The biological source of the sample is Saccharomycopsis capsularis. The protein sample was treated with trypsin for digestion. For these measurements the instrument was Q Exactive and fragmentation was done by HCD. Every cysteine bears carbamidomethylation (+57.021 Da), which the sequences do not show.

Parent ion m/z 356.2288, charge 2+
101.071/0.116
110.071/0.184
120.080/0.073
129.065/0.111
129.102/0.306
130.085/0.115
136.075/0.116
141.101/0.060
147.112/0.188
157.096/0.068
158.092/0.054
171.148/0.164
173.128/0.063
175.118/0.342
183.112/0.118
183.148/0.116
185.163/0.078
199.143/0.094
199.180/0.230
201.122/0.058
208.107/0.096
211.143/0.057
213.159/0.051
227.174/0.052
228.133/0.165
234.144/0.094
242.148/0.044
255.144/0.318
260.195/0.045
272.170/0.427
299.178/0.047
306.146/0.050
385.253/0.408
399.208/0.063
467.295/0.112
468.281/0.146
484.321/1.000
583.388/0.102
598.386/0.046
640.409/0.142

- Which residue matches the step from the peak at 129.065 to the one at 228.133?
  It works out to 99.068, which fits valine (V) (residue mass 99.068).

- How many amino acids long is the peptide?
  It contains 7 residues.

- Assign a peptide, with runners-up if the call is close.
  - AGVVIPR, 99%

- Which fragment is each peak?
  175.118 (y1), 272.170 (y2), 385.253 (y3), 484.321 (y4), 583.388 (y5), 640.409 (y6), 129.065 (b2), 228.133 (b3), 158.092 (y1-NH3), 255.144 (y2-NH3), 467.295 (y4-NH3), 101.071 (a2), 129.102 (internal-GV-CO), 157.096 (internal-GV), 171.148 (internal-VV-CO), 183.148 (internal-IP-CO), 185.163 (internal-VI-CO), 199.143 (internal-VV), 211.143 (internal-IP), 213.159 (internal-VI)